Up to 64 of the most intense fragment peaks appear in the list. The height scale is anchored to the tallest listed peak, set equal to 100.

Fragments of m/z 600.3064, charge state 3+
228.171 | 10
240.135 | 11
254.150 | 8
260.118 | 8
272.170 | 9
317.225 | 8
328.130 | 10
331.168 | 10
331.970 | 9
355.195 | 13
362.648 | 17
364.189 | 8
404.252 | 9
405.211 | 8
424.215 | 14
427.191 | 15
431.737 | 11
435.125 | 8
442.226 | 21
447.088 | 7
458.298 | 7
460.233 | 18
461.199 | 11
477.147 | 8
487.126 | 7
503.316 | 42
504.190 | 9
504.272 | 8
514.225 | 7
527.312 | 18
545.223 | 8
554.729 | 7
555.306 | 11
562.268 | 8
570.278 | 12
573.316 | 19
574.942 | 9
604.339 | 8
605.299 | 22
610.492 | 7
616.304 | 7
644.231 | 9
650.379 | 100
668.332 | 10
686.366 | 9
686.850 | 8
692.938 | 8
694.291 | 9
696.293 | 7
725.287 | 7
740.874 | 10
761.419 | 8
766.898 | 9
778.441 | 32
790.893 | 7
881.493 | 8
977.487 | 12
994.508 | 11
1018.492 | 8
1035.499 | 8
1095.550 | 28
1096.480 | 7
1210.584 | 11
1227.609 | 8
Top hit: SITGTLMTDTQFVSAVK
Certainty: 99%
PTMs: none
Elemental formula: C78H131N19O27S
Bond coverage: 8 of 16
Cleavage: one end was not made by the enzyme
Order taken from the database: S1-T5, D9-T10, S14-K17
Peak identities: 404.252 (y4) | 503.316 (y5) | 650.379 (y6) | 778.441 (y7) | 994.508 (y9) | 1095.550 (y10) | 460.233 (b5) | 573.316 (b6) | 761.419 (y7-NH3) | 431.737 (y8-NH3^2) | 977.487 (y9-NH3) | 605.299 (y11-NH3^2) | 740.874 (y14-NH3^2) | 790.893 (y15-H2O^2) | 442.226 (b5-H2O) | 555.306 (b6-H2O) | 405.211 (int FVSA) | 461.199 (int LMTD)

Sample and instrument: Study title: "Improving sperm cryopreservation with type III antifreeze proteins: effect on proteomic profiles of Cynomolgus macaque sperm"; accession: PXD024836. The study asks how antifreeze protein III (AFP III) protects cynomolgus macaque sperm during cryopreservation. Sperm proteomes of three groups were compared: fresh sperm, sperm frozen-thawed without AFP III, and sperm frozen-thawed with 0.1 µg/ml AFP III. Conditions of this sample: organism: Macaca fascicularis; material: sperm. The sample was digested using trypsin. The instrument used was timsTOF Pro.